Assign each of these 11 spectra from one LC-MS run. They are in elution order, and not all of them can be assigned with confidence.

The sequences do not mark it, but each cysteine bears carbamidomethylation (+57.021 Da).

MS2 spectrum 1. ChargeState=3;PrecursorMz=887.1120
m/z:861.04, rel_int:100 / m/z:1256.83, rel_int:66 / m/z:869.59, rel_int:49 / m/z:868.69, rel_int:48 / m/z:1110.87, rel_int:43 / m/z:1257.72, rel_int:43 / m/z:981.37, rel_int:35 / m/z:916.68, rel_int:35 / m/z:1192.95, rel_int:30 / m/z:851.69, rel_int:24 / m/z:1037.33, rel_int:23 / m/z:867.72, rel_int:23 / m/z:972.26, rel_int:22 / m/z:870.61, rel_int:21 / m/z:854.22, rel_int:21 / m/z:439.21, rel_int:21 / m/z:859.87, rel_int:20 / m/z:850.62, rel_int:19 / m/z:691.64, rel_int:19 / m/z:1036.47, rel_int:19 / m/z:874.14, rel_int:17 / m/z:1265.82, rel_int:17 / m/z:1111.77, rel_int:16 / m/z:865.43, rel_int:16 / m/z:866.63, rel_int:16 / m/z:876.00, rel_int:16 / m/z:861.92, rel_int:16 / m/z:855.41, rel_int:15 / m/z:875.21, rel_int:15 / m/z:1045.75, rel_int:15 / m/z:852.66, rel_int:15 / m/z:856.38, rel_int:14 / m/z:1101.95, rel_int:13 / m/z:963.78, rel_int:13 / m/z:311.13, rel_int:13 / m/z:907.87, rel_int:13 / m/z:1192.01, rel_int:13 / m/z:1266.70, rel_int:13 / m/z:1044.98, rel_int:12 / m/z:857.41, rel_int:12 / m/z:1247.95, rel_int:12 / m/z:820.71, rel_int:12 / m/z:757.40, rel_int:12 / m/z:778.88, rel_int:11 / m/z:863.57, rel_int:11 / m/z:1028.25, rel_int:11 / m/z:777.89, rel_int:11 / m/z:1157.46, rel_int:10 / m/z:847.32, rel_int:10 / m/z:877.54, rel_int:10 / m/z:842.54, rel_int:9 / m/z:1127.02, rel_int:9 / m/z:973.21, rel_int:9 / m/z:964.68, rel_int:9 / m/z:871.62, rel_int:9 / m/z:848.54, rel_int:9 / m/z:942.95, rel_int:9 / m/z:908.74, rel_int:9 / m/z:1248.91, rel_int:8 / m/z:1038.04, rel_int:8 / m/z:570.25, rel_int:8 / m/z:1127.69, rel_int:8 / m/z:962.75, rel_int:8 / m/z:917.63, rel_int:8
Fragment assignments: no assignments
Peptide candidates: no reliable match

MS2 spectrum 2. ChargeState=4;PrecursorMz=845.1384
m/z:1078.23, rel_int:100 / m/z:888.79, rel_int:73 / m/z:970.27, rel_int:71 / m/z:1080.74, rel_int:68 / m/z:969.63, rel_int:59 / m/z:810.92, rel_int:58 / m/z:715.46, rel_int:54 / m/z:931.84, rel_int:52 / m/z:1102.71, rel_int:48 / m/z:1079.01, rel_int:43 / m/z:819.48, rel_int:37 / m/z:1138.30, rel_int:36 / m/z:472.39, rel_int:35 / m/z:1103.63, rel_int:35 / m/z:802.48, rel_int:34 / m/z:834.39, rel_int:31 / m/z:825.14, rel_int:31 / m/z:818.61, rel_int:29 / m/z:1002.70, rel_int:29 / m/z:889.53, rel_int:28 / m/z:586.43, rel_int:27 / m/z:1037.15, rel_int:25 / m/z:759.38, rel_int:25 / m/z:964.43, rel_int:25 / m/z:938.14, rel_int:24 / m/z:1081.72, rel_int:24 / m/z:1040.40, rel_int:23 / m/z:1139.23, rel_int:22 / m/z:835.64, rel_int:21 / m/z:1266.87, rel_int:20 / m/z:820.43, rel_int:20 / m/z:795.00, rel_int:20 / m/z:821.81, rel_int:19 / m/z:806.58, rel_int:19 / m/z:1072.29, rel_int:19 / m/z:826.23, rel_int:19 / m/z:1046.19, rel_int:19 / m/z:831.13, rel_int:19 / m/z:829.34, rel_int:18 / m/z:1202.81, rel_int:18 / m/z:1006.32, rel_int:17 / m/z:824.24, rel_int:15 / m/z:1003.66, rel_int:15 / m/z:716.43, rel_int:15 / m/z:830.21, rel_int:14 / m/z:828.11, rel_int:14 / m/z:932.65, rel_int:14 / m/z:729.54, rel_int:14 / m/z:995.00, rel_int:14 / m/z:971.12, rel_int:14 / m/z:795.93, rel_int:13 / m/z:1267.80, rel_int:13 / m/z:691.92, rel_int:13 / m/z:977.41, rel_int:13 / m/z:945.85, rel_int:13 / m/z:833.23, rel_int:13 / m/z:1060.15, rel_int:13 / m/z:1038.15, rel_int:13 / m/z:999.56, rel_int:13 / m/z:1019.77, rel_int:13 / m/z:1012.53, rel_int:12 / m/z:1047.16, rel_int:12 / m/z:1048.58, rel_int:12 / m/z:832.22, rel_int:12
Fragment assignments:
- y4, 472.39
- y5 +N, 586.43
- y6 +E, 715.46
- b14(2+), 831.13
- b17(2+) +N(deam)VE, 1002.70
- b18(2+) +S, 1046.19
- b19(2+) +I, 1102.71
- b20(2+) +A, 1138.30
- b21(2+) +E, 1202.81
- b22(2+) +Q, 1266.87
- b24(3+) +ME, 931.84
- b25(3+) +N, 969.63
- b28(3+) +PDL, 1078.23
- b18-H2O(2+), 1037.15
- b15(2+) or b23(3+), 888.79
- y6 isotope, 716.43
Peptide candidates:
  GCMEEKPQEVQTSRN(deam)VESIAEQMENPDLK: 0.40
  GCMEEKPQEVQ(deam)TSRNVESIAEQMENPDLK: 0.25
  GCMEEKPQ(deam)EVQTSRNVESIAEQMENPDLK: 0.25

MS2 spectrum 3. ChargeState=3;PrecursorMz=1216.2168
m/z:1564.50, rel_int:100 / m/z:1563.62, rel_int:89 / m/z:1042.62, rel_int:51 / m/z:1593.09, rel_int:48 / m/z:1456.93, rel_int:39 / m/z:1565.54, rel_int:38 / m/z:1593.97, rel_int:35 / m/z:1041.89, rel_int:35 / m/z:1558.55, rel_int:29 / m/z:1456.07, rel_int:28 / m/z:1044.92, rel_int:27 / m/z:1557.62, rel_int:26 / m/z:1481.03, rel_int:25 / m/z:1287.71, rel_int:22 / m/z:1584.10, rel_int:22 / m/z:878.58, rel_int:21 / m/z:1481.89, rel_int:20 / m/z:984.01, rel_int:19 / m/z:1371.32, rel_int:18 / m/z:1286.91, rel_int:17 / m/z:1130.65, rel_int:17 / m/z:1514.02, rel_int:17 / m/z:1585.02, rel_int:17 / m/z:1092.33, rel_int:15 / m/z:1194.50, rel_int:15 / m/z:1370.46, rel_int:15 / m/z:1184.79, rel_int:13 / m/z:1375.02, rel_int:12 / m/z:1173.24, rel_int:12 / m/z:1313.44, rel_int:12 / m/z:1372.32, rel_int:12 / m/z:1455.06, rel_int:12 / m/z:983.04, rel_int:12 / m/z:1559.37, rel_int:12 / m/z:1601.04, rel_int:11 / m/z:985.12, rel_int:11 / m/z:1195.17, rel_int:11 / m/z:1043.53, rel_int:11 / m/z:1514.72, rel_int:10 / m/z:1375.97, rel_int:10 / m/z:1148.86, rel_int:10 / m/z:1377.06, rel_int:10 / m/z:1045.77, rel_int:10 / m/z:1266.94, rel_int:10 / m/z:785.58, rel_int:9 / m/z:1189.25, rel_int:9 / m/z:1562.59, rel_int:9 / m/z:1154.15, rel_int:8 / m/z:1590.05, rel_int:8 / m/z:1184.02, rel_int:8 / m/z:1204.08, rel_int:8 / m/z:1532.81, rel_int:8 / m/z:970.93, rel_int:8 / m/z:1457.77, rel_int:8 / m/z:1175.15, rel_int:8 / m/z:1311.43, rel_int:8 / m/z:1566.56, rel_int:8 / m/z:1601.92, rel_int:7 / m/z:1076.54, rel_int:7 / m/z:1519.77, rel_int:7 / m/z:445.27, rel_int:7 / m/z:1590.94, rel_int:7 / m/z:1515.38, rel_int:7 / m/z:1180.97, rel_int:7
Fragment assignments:
- y4, 445.27
- y11, 1313.44
- y13(2+) +KQ, 785.58
- y15(2+) +SV, 878.58
- y17(2+) +AI, 970.93
- y19(2+) +NE, 1092.33
- y20(2+) +I, 1148.86
- y21(2+) +A, 1184.02
- y24(2+) +DQE, 1370.46
- y26(2+) +GD, 1456.07
- y27(2+) +D, 1514.02
- y28(2+) +T, 1564.50
- y29(2+) +G, 1593.09
- y32(3+) +AGF, 1154.15
- y33(3+) +G, 1173.24
- b31(2+), 1601.04
- y21-H2O(2+), 1175.15
Peptide candidates:
  AGGAGFGTDGDDQEAINEAISVKQEVTDM(ox)NYPSNK at M+2: 0.50
  AGGAGFGTDGDDQEAINEAISVKQEVTDM(ox)N(deam)YPSNK at M+1: 0.20
  AGGAGFGTDGDDQEAIN(deam)EAISVKQEVTDM(ox)NYPSNK at M+1: 0.05

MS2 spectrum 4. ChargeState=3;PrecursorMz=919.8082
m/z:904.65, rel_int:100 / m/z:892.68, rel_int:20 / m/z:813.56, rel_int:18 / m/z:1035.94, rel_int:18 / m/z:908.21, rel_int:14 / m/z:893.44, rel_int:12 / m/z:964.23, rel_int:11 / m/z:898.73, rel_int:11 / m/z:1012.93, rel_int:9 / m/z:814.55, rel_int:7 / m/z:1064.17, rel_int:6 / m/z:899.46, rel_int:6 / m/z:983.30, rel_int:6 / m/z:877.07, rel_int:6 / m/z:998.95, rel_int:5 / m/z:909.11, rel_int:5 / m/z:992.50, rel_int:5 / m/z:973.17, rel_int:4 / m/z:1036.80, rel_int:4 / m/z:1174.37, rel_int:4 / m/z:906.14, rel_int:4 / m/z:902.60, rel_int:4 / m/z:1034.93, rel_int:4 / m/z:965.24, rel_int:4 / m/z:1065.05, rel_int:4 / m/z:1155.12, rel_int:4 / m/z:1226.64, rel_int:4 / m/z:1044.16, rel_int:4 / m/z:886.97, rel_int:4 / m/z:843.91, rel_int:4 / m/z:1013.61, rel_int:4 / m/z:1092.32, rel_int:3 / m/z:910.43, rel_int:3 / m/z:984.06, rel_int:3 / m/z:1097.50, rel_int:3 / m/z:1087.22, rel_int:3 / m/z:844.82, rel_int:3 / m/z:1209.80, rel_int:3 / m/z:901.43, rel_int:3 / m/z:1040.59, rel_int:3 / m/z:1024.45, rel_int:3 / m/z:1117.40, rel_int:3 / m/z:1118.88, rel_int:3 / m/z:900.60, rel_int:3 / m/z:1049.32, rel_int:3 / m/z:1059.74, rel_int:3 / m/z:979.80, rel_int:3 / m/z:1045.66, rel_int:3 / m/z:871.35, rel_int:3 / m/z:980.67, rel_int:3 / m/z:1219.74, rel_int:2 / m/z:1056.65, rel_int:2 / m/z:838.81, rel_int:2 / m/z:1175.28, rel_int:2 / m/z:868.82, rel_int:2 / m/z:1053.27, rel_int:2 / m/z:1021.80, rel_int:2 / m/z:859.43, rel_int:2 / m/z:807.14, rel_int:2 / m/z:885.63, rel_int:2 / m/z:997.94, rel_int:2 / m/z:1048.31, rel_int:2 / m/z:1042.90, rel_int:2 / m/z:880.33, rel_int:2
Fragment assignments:
- y6, 813.56
- y8 +NL, 1040.59
- y10 +GE, 1226.64
- b17-H2O(2+), 964.23
- b18-H2O(2+) or b18-NH3(2+), 1012.93
- y6 isotope, 814.55
Peptide candidates:
  EPLAIM(ox)KPEIVFFGENLPEQFHR: 0.65

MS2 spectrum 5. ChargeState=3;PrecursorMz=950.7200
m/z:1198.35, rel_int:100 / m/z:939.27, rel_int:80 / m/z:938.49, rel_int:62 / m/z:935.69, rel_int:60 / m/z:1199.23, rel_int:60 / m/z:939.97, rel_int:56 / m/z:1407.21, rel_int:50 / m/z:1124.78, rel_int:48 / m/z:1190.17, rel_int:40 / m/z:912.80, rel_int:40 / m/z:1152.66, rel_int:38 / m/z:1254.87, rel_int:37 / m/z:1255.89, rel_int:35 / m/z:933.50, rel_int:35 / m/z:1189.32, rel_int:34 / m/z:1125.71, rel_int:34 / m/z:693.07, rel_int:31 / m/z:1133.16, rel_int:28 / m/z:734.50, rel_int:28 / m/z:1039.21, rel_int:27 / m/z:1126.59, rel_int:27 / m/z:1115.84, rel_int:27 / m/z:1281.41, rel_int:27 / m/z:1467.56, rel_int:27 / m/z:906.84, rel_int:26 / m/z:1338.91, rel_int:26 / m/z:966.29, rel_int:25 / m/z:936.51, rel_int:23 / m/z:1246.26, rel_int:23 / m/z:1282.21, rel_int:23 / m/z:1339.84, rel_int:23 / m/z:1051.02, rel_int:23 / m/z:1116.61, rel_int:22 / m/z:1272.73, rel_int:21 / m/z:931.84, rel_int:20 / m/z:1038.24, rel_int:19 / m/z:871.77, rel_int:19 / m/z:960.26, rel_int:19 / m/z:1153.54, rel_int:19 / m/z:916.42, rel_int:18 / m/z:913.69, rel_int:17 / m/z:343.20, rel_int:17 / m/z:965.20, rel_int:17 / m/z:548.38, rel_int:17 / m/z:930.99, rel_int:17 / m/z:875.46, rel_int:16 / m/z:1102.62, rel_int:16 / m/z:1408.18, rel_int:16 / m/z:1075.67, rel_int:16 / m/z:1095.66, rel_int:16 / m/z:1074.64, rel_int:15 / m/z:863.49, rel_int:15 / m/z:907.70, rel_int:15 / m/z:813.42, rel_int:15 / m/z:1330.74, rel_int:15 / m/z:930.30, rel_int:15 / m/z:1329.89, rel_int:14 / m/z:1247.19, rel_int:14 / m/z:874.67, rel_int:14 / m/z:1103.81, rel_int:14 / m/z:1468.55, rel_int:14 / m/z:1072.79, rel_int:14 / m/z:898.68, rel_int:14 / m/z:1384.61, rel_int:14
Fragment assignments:
- y4, 548.38
- y8, 1039.21
- y12, 1467.56
- y12(2+), 734.50
- y15(2+) +ITN, 898.68
- y19(2+), 1124.78
- y20(2+) +F, 1198.35
- y21(2+) +L, 1254.87
- y22(3+) +L, 874.67
- y23(3+) +N, 912.80
- b3 +DNL, 343.20
- b18(2+), 1051.02
- b22(2+), 1281.41
- b23(2+) +D, 1338.91
- y12 isotope, 1468.55
Peptide candidates:
  DNLLFGDEIITNGFHSCESDEEDR and a calcium ion in place of two protons (+37.947 Da), position not fixed by the fragments: 0.90

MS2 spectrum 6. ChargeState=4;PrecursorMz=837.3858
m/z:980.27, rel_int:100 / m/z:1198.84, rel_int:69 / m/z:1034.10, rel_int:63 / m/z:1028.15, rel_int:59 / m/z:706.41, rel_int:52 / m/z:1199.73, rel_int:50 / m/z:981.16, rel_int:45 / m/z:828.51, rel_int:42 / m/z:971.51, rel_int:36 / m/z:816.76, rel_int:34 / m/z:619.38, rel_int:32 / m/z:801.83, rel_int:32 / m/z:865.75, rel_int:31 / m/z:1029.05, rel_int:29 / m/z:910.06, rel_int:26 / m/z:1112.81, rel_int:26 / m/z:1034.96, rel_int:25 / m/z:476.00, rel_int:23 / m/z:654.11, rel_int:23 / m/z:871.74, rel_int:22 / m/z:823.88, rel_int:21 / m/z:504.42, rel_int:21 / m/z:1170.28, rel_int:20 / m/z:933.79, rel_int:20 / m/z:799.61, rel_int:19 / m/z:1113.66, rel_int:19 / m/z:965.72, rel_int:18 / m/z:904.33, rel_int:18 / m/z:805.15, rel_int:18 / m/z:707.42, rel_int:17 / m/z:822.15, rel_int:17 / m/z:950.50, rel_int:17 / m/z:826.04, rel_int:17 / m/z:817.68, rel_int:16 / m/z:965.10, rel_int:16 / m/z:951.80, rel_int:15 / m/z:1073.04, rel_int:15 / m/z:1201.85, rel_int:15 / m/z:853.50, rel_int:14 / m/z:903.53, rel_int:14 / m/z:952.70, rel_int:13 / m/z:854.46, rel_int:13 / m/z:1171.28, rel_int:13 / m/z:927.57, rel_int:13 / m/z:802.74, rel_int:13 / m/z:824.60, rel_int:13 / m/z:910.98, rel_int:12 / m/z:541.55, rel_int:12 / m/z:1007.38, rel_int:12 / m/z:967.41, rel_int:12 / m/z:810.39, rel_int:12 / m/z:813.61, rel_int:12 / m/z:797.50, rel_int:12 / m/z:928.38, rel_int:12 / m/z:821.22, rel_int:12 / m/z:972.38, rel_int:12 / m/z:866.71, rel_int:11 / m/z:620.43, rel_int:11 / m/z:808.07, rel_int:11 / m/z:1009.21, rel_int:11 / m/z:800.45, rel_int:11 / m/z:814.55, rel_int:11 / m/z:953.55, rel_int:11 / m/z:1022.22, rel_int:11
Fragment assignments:
- y4, 504.42
- y5 +D, 619.38
- y6 +S, 706.41
- y7 +F, 853.50
- y8 +P, 950.50
- y9 +G, 1007.38
- y15(2+), 824.60
- y26(3+), 971.51
- y28(3+) +GM, 1034.10
- b20(2+), 1112.81
- b21(2+) +D, 1170.28
- b22(2+) +G, 1198.84
- y5 isotope, 620.43
- y6 isotope, 707.42
Peptide candidates:
  DMGMLSWSCVVASHHPLALMDGPFSDDTLR at M+1: 0.90
Matched intensity: 28%; Cleavages seen: 10 of 29

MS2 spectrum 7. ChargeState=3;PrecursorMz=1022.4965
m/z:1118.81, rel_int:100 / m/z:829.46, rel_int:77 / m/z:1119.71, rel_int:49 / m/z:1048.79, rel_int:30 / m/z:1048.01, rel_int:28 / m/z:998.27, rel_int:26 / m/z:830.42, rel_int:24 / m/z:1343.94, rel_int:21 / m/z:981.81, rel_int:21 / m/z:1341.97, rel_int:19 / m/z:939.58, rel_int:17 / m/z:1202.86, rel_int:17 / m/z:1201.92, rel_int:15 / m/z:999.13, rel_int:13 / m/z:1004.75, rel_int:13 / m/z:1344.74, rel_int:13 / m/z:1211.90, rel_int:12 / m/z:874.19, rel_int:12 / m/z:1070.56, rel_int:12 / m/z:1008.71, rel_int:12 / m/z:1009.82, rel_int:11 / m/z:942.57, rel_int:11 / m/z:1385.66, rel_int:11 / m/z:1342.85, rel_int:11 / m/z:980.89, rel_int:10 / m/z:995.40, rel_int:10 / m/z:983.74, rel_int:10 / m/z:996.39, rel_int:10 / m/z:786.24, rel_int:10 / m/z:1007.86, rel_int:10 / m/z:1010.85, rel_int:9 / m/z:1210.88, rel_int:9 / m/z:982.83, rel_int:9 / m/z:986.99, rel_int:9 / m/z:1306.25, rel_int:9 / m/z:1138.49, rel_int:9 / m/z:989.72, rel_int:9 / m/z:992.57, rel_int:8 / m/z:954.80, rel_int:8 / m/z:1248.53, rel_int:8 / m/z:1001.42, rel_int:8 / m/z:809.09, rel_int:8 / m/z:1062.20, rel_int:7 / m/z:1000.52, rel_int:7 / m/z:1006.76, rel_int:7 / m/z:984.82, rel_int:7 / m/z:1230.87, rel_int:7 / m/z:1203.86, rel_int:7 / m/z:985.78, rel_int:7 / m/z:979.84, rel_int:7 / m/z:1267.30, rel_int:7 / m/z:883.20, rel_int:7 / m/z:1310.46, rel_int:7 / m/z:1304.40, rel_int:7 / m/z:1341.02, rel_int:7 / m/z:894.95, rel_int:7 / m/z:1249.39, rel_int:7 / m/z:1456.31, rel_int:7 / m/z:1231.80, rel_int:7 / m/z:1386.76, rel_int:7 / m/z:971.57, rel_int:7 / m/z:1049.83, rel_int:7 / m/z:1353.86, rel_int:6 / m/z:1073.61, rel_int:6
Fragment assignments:
- y8, 829.46
- y9 +L, 942.57
- y10 +Q, 1070.56
- y22(2+), 1210.88
- b13, 1385.66
- b16(2+) +FMT, 883.20
- b18(2+) +MV, 998.27
- b19(2+) +Q, 1062.20
- b20(2+) +L, 1118.81
- b22(2+) +PA, 1202.86
- b17-H2O(2+), 939.58
- y8 isotope, 830.42
- b13 isotope, 1386.76
Peptide candidates:
  LPSSFLPDEDQGVFMTMVQLPAGATQER at M+1: 0.75

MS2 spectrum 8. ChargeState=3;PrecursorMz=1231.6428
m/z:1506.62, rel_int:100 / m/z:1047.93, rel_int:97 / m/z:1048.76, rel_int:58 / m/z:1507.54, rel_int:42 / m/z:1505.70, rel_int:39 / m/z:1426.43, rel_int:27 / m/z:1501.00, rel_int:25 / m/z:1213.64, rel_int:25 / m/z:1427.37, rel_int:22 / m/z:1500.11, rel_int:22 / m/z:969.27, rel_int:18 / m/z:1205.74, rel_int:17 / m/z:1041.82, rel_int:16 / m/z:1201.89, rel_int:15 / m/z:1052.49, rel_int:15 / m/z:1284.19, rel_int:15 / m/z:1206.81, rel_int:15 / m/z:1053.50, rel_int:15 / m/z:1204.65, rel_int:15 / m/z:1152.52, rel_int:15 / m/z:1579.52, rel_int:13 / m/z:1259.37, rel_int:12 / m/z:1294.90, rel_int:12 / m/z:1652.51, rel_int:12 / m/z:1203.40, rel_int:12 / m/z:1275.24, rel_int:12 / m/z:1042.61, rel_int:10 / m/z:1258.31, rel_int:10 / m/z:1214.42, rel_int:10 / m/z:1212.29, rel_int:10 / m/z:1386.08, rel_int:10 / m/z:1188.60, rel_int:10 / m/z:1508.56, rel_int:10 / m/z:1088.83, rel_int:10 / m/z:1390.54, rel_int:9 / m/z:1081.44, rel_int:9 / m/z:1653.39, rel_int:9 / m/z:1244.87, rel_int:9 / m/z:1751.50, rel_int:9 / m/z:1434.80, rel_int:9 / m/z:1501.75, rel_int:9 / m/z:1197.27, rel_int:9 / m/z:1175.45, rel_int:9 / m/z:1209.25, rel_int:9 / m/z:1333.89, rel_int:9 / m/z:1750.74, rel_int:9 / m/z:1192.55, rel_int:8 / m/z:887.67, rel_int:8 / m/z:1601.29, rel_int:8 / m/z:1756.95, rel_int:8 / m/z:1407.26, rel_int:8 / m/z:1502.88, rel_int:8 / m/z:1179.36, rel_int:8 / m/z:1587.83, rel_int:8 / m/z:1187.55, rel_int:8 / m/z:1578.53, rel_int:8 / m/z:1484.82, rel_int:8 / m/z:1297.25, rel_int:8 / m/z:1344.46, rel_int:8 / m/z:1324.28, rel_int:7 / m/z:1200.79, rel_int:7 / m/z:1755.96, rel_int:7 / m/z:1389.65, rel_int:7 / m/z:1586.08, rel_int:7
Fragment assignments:
- y20(2+), 1152.52
- y22(2+) +PS, 1244.87
- b11, 1205.74
- b13 +PS, 1389.65
- b17, 1755.96
- b11-NH3, 1188.60
- b11 isotope, 1206.81
- b17 isotope, 1756.95
Peptide candidates:
  AIENLTQGNYTPSPGVIYPTLDFLQ(deam)EQSLITIR: 0.25
  AIENLTQGNYTPSPGVIYPTLDFLQEQ(deam)SLITIR: 0.20

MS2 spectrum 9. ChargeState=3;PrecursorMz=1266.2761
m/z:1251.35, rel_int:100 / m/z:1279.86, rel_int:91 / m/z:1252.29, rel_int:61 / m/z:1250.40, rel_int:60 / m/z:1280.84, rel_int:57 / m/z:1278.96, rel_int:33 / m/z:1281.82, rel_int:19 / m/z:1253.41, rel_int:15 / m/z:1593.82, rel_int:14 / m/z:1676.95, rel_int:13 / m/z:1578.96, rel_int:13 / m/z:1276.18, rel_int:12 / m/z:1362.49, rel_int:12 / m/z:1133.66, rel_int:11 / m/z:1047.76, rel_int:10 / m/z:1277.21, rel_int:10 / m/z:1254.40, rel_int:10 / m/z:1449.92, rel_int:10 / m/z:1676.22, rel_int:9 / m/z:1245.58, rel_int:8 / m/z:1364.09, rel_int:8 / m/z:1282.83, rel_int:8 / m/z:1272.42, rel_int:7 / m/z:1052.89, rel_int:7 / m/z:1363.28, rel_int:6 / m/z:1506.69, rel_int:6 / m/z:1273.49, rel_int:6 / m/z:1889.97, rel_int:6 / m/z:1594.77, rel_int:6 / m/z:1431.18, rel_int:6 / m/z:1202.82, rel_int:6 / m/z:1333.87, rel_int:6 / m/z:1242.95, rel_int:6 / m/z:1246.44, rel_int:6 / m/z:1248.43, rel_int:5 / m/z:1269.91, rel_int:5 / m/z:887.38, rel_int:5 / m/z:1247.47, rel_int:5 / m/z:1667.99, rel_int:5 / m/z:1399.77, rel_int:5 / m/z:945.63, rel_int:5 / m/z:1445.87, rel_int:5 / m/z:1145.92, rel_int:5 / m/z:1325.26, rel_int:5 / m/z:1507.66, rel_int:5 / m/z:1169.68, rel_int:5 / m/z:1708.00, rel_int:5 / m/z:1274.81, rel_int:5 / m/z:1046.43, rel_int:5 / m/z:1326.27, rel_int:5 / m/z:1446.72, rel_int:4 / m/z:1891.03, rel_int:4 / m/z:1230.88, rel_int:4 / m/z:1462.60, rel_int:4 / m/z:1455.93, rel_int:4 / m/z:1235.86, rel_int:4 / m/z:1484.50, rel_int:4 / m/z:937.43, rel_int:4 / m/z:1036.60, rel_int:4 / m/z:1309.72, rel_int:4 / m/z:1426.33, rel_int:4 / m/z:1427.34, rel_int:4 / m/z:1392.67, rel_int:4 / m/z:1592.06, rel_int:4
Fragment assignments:
- y7, 887.38
- y11, 1245.58
- y12 +F, 1392.67
- y13 +G, 1449.92
- y14 +G, 1506.69
- y15 +S, 1593.82
- b29(2+), 1455.93
- y11 isotope, 1246.44
- y14 isotope, 1507.66
- y15 isotope, 1594.77
Peptide candidates:
  GRYEGIGGFPIGTQ(deam)EDVLSLISGGFDSGVSSYMLMR: 0.40
  GRYEGIGGFPIGTQEDVLSLISGGFDSGVSSYMLMR at M+1: 0.30

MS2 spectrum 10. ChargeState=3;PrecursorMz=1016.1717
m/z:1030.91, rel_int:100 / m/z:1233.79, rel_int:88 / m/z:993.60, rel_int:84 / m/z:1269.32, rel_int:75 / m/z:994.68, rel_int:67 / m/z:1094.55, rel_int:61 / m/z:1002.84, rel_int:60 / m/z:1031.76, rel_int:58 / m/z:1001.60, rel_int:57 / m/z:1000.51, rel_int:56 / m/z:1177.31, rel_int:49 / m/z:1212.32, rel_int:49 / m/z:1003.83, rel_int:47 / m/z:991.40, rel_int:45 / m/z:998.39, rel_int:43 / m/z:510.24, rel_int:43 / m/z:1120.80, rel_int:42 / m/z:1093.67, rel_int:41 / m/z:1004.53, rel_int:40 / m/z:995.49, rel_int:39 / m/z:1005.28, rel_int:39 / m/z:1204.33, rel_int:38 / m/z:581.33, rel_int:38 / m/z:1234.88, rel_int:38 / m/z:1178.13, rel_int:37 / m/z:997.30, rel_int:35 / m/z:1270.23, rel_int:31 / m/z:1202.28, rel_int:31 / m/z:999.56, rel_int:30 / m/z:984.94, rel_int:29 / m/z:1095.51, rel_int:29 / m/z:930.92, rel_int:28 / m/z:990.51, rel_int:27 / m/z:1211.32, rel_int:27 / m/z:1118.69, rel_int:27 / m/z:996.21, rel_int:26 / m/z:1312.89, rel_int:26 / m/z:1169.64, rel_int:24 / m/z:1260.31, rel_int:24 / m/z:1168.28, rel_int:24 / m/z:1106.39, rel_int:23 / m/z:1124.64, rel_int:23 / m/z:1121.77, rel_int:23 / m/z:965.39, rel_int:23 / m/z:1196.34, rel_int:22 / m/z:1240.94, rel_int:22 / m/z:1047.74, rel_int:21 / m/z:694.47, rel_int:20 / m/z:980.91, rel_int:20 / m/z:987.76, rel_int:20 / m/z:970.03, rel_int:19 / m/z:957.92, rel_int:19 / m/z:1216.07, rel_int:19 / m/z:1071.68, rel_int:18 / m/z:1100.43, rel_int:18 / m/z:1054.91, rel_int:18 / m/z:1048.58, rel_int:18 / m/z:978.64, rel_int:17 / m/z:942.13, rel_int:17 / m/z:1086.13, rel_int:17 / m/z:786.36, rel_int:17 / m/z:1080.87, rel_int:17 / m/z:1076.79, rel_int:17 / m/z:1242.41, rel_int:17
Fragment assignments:
- y4, 510.24
- y5 +A, 581.33
- y6 +L, 694.47
- y10, 1124.64
- y20(2+), 1118.69
- y22(2+) +GN, 1204.33
- b19(2+), 990.51
- b20(2+) +E, 1054.91
- b21(2+) +M, 1120.80
- b22(2+) +L, 1177.31
- b23(2+) +L, 1233.79
- b24(2+) +A, 1269.32
- b25(2+) +S, 1312.89
- b22-H2O(2+), 1168.28
Peptide candidates:
  GEIINIGNPENEASIEELGEMLLASFEK: 0.90
Matched intensity: 24%; Cleavages seen: 10 of 27; Peptide ends: one end was not made by the enzyme

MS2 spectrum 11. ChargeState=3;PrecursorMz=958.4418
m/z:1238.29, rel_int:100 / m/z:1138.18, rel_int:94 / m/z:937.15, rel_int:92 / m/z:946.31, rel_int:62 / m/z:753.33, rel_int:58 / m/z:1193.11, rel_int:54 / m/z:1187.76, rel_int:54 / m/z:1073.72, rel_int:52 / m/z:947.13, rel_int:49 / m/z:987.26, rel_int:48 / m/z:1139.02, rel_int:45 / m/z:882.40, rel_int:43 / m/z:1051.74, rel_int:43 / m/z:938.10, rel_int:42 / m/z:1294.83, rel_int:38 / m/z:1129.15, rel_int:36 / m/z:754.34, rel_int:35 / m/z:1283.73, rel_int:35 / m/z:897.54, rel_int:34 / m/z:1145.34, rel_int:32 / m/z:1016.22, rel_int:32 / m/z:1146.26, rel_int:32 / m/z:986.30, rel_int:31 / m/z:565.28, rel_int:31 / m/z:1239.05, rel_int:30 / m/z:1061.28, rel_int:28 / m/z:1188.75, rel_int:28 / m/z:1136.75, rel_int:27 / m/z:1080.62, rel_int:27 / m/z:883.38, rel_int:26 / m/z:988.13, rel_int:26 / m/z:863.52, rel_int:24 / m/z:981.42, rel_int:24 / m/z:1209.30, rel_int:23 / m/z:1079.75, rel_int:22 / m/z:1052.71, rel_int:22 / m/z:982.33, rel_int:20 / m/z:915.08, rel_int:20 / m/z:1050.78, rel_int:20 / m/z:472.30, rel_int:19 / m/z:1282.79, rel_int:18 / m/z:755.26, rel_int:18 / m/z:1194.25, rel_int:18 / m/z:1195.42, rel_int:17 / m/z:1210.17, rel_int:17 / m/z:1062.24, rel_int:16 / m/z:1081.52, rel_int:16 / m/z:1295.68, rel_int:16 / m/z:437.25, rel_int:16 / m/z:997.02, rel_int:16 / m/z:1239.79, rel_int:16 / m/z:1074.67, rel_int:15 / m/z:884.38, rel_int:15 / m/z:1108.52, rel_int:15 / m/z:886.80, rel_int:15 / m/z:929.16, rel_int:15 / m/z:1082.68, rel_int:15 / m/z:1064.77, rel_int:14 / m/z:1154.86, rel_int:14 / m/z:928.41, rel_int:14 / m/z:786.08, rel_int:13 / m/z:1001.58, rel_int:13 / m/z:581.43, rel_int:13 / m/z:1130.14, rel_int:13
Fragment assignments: no assignments
Peptide candidates: no peptide assigned

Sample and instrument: The study makes linker histone H1.2 carrying ubiquitin at defined lysines (K17, K64, K206) by click chemistry. It maps the ubiquitin-dependent interactome in HEK 293T lysate by affinity purification-MS and checks the products by intact-mass and peptide MS. The one deposited run is an intact-mass measurement on a micrOTOF II. The sample: method: intact protein mass, micrOTOF II ESI-TOF. The sample was digested using trypsin. Fragmentation = CID. The fragment scans are low resolution (about ±0.5 m/z).